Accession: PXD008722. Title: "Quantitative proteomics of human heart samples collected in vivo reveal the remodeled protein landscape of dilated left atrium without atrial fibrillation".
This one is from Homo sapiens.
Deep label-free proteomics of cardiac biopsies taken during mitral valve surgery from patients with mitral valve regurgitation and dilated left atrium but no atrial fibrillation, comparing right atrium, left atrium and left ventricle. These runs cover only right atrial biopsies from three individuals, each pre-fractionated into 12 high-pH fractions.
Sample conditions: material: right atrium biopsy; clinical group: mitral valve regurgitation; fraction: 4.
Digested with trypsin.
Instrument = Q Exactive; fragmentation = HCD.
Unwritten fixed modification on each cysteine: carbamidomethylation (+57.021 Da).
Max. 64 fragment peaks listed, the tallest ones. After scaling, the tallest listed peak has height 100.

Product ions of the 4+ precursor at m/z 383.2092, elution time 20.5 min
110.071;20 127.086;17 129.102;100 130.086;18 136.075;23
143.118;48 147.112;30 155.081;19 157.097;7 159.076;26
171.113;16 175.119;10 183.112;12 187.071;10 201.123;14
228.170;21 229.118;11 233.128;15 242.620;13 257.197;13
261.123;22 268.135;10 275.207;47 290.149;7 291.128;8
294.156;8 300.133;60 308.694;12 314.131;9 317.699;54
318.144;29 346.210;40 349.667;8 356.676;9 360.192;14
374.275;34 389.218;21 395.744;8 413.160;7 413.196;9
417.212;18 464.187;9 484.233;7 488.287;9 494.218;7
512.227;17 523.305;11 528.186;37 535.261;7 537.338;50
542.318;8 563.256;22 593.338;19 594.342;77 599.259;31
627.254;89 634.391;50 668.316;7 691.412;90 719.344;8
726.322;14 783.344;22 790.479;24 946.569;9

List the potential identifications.
IDAM[Oxidation]HGVVGPYVKK
Reliability: 0.99

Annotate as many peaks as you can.
110.07 immonium H
129.10 y1-H2O
130.09 y1-NH3
136.08 immonium Y
147.11 y1
201.12 a2
229.12 b2
257.20 y2-H2O
275.21 y2
294.16 internal-HGV
317.70 y5²⁺
318.14 internal-GPY
346.21 y6²⁺
360.19 internal-PYV
374.28 y3
395.74 y7²⁺
413.16 internal-AM[Oxidation]HG
417.21 internal-VGPY
488.29 internal-PYVK
537.34 y4
542.32 y10²⁺
634.39 y5
691.41 y6
790.48 y7
946.57 y9

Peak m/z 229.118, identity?
m/z 229.118: b2, the first 2 residues (ID), charge 1+.

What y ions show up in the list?
y1, y2, y3, y4, y5, y6, y7, y9 and y10.

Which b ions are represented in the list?
b2.

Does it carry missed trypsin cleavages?
The enzyme failed to cut after K13, giving a count of 1.